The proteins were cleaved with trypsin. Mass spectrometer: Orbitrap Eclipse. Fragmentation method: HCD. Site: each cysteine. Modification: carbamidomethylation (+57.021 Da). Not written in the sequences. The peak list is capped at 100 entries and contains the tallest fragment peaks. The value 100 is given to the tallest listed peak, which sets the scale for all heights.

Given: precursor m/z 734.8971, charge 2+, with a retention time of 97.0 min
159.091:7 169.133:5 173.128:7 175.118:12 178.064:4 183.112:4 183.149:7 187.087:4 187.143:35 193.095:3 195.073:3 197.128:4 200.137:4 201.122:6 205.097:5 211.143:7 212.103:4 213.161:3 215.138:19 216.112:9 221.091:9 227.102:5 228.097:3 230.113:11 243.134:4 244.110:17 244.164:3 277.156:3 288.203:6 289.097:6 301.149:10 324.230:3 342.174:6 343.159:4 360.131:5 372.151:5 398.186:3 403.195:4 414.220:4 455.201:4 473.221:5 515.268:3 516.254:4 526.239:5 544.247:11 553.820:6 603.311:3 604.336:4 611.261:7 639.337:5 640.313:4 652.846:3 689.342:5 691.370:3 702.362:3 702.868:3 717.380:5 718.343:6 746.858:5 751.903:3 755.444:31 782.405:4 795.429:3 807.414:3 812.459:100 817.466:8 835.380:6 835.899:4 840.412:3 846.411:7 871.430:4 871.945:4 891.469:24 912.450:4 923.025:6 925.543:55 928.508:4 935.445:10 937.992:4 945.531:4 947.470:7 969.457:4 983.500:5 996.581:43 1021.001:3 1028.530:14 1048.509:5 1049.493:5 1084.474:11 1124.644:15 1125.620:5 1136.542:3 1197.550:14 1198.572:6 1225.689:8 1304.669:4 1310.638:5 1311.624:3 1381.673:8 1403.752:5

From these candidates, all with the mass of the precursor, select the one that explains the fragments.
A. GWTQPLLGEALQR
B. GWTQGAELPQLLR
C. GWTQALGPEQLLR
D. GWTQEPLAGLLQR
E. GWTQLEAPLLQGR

C, peptide GWTQALGPEQLLR. Matches among the b and y ions: 6 for A, 7 for B, 11 for C, 6 for D and 6 for E.

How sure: confident
Peaks accounted for: 159.091 [immonium W], 175.118 [y1], 212.103 [TQ-H2O internal], 216.112 [a2], 227.102 [PE internal], 230.113 [TQ internal], 244.110 [b2], 288.203 [y2], 301.149 [TQA internal], 455.201 [b4-H2O], 473.221 [b4], 516.254 [a5], 526.239 [b5-H2O], 544.247 [b5], 553.820 [y10-H2O++], 604.336 [y11-H2O++], 639.337 [b6-H2O], 640.313 [b6-NH3], 755.444 [y6], 795.429 [y7-NH3], 812.459 [y7], 925.543 [y8], 996.581 [y9], 1124.644 [y10], 1225.689 [y11]
Likely interfering peptide: YGISLCQAILDETKGDYEK, charge 3, m/z 735.02; its peaks: 221.091 [b2], 840.412 [y7], 969.457 [y8], 1084.474 [y9], 1310.638 [y11]